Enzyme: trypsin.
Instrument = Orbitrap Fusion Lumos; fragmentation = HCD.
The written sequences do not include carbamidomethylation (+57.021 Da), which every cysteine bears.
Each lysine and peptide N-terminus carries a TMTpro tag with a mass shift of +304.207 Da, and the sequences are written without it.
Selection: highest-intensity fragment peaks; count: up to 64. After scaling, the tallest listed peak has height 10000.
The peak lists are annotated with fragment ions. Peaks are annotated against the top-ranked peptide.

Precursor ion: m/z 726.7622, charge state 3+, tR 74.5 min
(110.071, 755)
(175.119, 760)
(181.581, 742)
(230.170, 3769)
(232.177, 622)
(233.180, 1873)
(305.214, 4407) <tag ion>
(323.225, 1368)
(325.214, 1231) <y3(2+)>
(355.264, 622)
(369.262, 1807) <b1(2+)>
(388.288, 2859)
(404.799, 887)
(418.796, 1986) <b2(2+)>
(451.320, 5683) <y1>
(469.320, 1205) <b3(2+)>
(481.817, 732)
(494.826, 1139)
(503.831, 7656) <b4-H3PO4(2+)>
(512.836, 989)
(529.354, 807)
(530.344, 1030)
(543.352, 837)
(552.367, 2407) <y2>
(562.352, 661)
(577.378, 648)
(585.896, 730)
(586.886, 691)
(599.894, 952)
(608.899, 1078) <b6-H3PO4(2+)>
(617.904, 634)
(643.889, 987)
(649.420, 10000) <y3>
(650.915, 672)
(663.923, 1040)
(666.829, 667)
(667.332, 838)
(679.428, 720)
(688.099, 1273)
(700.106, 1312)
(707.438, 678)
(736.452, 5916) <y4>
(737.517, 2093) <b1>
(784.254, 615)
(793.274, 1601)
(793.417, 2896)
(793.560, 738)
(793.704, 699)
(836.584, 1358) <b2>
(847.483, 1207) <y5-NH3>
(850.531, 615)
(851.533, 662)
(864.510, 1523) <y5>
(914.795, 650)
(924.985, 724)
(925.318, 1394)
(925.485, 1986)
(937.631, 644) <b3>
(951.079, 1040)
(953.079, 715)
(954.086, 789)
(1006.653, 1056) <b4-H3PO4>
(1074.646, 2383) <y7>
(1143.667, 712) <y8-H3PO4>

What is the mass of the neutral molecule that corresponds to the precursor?
From (m/z − 1.00728) × 3 we get 2177.265 Da.

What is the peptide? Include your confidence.
KVTS[+79.9663]PLQSPTK (0.99)

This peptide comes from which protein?
Pleckstrin homology domain-containing family A member 7 (PLEKHA7, Q6IQ23), residues 900 to 910.